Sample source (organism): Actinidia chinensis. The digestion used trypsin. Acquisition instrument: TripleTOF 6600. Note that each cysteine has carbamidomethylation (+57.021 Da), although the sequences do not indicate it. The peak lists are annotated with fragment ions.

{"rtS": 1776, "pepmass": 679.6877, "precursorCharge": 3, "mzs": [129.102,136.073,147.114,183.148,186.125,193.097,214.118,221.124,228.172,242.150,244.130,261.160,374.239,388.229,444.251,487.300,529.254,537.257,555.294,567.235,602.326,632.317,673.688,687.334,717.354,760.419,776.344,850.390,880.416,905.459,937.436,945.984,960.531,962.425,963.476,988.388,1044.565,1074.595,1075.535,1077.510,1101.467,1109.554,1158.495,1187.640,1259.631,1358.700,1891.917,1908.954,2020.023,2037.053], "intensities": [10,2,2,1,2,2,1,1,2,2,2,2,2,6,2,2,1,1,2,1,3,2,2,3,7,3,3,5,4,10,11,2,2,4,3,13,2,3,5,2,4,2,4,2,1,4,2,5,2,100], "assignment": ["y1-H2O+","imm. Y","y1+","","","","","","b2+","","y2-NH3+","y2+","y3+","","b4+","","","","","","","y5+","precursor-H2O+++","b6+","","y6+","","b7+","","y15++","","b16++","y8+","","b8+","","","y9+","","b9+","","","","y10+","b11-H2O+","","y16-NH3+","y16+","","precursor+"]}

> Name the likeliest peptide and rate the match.
KVSEENYINSIKEEINK (0.99)

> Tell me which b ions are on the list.
b2, b4, b6, b7, b8, b9 and b16.